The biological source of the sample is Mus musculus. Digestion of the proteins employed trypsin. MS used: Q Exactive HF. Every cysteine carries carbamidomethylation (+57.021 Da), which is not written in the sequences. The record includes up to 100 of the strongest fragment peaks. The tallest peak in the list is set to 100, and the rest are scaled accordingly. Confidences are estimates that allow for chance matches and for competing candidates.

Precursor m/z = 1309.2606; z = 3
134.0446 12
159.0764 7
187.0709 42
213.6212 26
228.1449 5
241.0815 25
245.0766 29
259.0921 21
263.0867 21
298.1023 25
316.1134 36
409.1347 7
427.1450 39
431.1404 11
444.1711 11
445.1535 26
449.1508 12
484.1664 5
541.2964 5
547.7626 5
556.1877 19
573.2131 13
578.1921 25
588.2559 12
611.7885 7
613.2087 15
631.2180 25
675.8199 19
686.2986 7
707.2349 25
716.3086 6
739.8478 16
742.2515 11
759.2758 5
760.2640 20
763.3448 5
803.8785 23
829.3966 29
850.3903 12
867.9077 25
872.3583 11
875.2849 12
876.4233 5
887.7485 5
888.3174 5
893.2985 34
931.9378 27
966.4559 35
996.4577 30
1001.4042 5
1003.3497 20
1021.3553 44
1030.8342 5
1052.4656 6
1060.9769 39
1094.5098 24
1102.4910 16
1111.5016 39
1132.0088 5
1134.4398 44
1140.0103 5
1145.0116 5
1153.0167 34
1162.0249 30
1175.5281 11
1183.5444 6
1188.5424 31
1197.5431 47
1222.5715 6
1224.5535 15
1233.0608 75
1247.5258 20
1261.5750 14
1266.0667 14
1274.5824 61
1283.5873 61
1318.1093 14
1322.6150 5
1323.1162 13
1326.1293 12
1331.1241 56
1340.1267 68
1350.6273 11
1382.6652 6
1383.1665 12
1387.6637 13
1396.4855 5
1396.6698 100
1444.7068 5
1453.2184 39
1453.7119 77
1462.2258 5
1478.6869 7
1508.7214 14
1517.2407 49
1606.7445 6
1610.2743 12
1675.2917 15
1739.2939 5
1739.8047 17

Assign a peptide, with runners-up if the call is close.
* RAACEQLHQQQQQQQEETTAATLLLQGEEEGEED (0.99)

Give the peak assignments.
* 134.0446 = y1
* 159.0764 = GE-CO internal
* 187.0709 = GE internal
* 228.1449 = b2
* 241.0815 = EE-H2O internal
* 245.0766 = y2-H2O
* 259.0921 = EE internal
* 263.0867 = y2
* 298.1023 = GEE-H2O internal
* 316.1134 = GEE internal
* 431.1404 = y4-H2O
* 444.1711 = QGEE internal
* 445.1535 = GEEE internal
* 449.1508 = y4
* 547.7626 = b9^2+
* 578.1921 = y5
* 588.2559 = b5
* 611.7885 = b10^2+
* 675.8199 = b11^2+
* 707.2349 = y6
* 716.3086 = b6
* 739.8478 = b12^2+
* 803.8785 = b13^2+
* 829.3966 = b7
* 867.9077 = b14^2+
* 875.2849 = y8-H2O
* 893.2985 = y8
* 931.9378 = b15^2+
* 966.4559 = b8
* 996.4577 = b16^2+
* 1003.3497 = y9-H2O
* 1021.3553 = y9
* 1052.4656 = b17-NH3^2+
* 1060.9769 = b17^2+
* 1094.5098 = b9
* 1102.4910 = b18-H2O^2+
* 1111.5016 = b18^2+
* 1134.4398 = y10
* 1153.0167 = b19-H2O^2+
* 1162.0249 = b19^2+
* 1188.5424 = b20-H2O^2+
* 1197.5431 = b20^2+
* 1222.5715 = b10
* 1224.5535 = b21-NH3^2+
* 1233.0608 = b21^2+
* 1247.5258 = y11
* 1274.5824 = b22-H2O^2+
* 1283.5873 = b22^2+
* 1331.1241 = b23-H2O^2+
* 1340.1267 = b23^2+
* 1350.6273 = b11
* 1387.6637 = b24-H2O^2+
* 1396.6698 = b24^2+
* 1444.7068 = b25-NH3^2+
* 1453.2184 = b25^2+
* 1453.7119 = b25^2+ M+1
* 1478.6869 = b12
* 1508.7214 = b26-NH3^2+
* 1517.2407 = b26^2+
* 1606.7445 = b13
* 1610.2743 = b28^2+